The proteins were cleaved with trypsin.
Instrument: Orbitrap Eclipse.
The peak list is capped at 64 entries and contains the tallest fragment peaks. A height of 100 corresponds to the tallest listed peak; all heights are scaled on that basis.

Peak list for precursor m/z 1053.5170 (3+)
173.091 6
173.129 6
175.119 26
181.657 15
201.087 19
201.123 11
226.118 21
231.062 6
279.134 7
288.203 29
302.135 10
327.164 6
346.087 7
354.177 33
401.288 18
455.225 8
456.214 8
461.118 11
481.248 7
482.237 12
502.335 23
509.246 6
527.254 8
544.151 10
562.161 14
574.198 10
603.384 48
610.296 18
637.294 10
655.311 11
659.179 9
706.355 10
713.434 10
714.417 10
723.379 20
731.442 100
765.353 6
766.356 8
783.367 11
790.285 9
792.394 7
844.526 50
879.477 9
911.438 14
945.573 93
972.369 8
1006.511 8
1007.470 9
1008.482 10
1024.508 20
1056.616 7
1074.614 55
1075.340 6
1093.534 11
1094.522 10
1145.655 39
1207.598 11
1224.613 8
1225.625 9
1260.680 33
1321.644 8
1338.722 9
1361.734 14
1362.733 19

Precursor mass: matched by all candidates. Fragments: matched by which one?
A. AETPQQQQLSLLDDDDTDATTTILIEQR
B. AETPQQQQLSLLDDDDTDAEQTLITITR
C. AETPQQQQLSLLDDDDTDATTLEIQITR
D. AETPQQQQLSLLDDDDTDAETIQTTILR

Chosen: D (AETPQQQQLSLLDDDDTDAETIQTTILR).

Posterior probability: 99%
Peak assignments: 731.442 [y6], 945.573 [y8], 1074.614 [y9], 844.526 [y7], 603.384 [y5], 1145.655 [y10], 1260.680 [y11], 354.177 [int. PQQ], 288.203 [y2], 175.119 [y1], 502.335 [y4], 226.118 [int. PQ], 723.379 [int. PQQQQL], 1024.508 [b9], 201.087 [b2], 1362.733 [y12 13C], 401.288 [y3], 610.296 [int. PQQQQ], 1361.734 [y12], 482.237 [int. PQQQ], 783.367 [b7], 1207.598 [b11-17], 1093.534 [b10-18], 461.118 [int. DDDD], 655.311 [b6], 201.123 [int. LS], 1094.522 [b10-17], 637.294 [b6-18], 714.417 [y6-17], 302.135 [b3], 713.434 [y6-18], 1225.625 [b11 13C], 1007.470 [b9-17], 1224.613 [b11], 455.225 [int. TPQQ], 1056.616 [y9-18], 346.087 [int. DDD], 765.353 [b7-18], 231.062 [int. DD], 173.091 [a2], 173.129 [int. LS-28], 327.164 [int. TPQ]